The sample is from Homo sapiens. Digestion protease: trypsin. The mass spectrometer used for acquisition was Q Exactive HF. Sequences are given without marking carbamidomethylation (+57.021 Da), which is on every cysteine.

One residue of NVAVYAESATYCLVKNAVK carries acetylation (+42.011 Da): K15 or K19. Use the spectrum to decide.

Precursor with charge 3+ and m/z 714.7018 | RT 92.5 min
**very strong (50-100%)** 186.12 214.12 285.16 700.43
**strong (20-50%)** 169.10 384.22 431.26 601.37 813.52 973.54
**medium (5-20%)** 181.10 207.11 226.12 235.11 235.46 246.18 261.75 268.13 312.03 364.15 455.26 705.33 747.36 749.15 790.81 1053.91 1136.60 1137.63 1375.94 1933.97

The evidence from y2 at 246.18 and y4 at 431.26 fits K15 and not K19. With the modification at K15, the peptide reads NVAVYAESATYCLVK(ac)NAVK.

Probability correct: 99%
Identified fragments:
186.12: a2
207.11: int(YA-CO)
214.12: b2
235.11: int(YA)
246.18: y2
268.13: b3-NH3
285.16: b3
364.15: int(YAE)
384.22: b4
431.26: y4
601.37: y5
700.43: y6
747.36: b7
813.52: y7
973.54: y8
1136.60: y9